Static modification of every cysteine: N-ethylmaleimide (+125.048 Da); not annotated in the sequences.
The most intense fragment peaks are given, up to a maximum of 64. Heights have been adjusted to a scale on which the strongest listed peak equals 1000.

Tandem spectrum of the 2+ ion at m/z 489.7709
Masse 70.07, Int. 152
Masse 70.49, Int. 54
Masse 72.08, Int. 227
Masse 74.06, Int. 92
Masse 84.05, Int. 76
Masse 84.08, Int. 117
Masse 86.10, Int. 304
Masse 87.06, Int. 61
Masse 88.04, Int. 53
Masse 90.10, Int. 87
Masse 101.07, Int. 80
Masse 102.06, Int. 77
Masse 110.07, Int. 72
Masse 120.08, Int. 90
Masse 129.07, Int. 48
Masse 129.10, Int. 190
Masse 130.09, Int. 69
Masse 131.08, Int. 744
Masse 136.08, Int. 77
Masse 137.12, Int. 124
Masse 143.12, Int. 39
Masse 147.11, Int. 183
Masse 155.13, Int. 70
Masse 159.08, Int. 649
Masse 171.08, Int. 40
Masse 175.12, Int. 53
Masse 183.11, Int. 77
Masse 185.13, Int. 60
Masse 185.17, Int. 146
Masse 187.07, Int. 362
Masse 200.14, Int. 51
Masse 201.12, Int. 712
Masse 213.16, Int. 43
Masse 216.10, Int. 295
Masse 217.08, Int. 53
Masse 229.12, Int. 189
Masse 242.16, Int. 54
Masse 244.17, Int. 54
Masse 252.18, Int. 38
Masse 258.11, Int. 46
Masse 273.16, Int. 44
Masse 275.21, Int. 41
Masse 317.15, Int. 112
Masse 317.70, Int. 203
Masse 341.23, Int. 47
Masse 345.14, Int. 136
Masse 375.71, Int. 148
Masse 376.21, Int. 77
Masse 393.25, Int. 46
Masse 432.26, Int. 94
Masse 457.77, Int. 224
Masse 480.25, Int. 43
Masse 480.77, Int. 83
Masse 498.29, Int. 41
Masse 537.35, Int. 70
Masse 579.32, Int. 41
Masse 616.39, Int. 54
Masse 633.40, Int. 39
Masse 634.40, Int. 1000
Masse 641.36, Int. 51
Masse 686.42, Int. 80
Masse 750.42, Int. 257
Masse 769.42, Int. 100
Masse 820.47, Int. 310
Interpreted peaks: 70.07 = imm. P | 72.08 = imm. V | 84.05 = imm. E-H2O | 101.07 = AG-CO internal | 102.06 = imm. E | 129.07 = AG internal | 131.08 = a2 | 137.12 = y1-H2O | 155.13 = y1 | 159.08 = b2 | 187.07 = GE internal | 216.10 = b3 | 242.16 = y2 | 258.11 = AGE internal | 317.15 = a4 | 317.70 = y6^2 | 341.23 = y3 | 345.14 = b4 | 393.25 = PPVV internal | 480.77 = precursor-H2O^2 | 537.35 = y5 | 616.39 = y6-H2O | 634.40 = y6 | 820.47 = y8
First choice: SAGEPPVVSK(+8)
Match probability: 99%
Modified residues: a heavy SILAC label on K10
Mass error: -0.1 ppm
Source protein: GH05942p (DmTOM1, Q9VSZ1)
Protein positions: 452-461
Organism: Drosophila melanogaster
Order not fixed by the main ion series: S1-A2, P6-V7

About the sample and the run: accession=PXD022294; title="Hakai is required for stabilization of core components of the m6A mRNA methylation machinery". The analysed material came from Drosophila melanogaster. Digestion was done with trypsin. The spectra come from Q Exactive Plus, and fragmentation was by HCD.